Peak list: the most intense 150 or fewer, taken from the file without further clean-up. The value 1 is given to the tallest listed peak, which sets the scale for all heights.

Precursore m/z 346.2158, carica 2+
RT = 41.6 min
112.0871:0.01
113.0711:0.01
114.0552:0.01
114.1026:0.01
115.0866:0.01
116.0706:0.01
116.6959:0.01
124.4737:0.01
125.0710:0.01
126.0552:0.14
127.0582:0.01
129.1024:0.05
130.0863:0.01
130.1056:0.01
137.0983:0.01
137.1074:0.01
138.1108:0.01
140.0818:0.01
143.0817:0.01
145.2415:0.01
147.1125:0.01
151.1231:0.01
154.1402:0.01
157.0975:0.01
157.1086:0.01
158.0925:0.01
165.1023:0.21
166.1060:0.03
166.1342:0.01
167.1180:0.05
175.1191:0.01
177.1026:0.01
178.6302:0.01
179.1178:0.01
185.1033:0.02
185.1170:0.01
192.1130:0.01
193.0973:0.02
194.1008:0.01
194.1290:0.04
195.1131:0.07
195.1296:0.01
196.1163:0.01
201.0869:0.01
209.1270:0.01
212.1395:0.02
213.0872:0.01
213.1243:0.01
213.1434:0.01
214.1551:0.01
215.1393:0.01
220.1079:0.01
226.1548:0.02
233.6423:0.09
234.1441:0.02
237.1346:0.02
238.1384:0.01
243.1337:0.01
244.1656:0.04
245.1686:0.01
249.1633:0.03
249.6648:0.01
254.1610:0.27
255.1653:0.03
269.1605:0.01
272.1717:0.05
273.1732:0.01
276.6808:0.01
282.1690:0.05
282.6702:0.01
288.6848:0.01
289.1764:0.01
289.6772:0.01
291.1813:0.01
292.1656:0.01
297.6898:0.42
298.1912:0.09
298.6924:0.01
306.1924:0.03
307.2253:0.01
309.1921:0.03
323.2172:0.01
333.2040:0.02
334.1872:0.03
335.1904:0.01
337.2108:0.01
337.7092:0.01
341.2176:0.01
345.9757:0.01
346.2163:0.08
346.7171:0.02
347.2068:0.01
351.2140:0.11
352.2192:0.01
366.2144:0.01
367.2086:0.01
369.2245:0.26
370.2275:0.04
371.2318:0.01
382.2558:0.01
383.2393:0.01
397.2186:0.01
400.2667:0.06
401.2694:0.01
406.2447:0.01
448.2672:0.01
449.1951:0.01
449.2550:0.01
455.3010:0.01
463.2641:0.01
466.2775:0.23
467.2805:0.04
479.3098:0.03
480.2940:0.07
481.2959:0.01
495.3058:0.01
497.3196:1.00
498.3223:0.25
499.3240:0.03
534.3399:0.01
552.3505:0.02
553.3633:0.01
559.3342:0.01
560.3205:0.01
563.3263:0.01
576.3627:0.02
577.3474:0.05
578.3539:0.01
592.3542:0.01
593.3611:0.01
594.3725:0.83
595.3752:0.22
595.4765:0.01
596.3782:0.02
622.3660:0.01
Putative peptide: PPKPPR
Estimated confidence: confident, 99%
Modifications: none
Chemical formula: C32H54N10O7
Matched intensity: 73%
Cleavages seen: 5 of 5
Precursor neutral mass: 690.417 Da
Identified fragments:
112.0871: immonium R-NH3
157.1086: y1-H2O
158.0925: y1-NH3
167.1180: a2
175.1191: y1
177.1026: b2-H2O
195.1131: b2
196.1163: b2 M+1
226.1548: int PK
249.1633: y4²⁺
249.6648: y4²⁺ M+1
254.1610: y2-H2O
255.1653: y2-H2O M+1
272.1717: y2
273.1732: y2 M+1
289.1764: y5-NH3²⁺
289.6772: y5-NH3²⁺ M+1
297.6898: y5²⁺
298.1912: y5²⁺ M+1
298.6924: y5²⁺ M+2
337.2108: precursor-H2O²⁺
346.2163: precursor²⁺
346.7171: precursor²⁺ M+1
351.2140: y3-H2O
352.2192: y3-H2O M+1
369.2245: y3
370.2275: y3 M+1
371.2318: y3 M+2
479.3098: y4-H2O
480.2940: y4-NH3
481.2959: y4-NH3 M+1
497.3196: y4
498.3223: y4 M+1
499.3240: y4 M+2
577.3474: y5-NH3
578.3539: y5-NH3 M+1
594.3725: y5
595.3752: y5 M+1
596.3782: y5 M+2

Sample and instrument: This one is from Homo sapiens. The peptide ions were fragmented by HCD.